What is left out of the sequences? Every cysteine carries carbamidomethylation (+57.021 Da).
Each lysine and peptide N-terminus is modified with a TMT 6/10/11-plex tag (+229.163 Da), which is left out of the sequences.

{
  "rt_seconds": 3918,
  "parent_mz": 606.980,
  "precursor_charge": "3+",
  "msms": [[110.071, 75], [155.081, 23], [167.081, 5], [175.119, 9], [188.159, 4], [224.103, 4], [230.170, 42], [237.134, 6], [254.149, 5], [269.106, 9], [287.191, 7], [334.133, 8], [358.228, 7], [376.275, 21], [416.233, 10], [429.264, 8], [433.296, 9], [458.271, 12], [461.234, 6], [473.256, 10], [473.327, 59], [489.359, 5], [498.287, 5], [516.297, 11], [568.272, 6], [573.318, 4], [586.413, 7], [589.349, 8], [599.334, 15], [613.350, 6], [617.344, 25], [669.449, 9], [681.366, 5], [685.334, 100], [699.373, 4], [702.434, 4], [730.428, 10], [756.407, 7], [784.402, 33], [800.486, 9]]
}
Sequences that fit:
- GEGPDVHMT[+79.9663]LPK, 99%
Mods: phosphorylation on T9 | Molecular formula: C71[13C]8H130N17[15N]2O25PS | Intensity explained: 72% | Cleavages seen: 9 of 11 | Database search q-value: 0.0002 | From protein: Neuroblast differentiation-associated protein AHNAK (AHNAK, Q09666) | Protein positions: 643-654 | Organism: Homo sapiens | Precursor neutral mass: 1817.918 Da | Order taken from the database: P4-D5, M8-T9
Labelled peaks:
mz,ion
110.071,imm(H)
155.081,int GP
230.170,whole tag
237.134,int VH
269.106,int HM
287.191,b1
376.275,y1
416.233,b2
461.234,b7++
473.256,b3
473.327,y2
568.272,b9-H3PO4++
586.413,y3
669.449,y4-H3PO4
685.334,b5
756.407,a6
784.402,b6
800.486,y5-H3PO4

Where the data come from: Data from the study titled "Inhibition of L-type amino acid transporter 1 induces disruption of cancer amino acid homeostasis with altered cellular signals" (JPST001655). The sample was sourced from Homo sapiens. Sample conditions: material: biliary tract cancer cells; strain: KKU-213; time: 30 min; extract: Fe(III)-IMAC phosphopeptide enrichment. The proteins had been digested by trypsin. Tandem mass spectra were obtained on Q Exactive.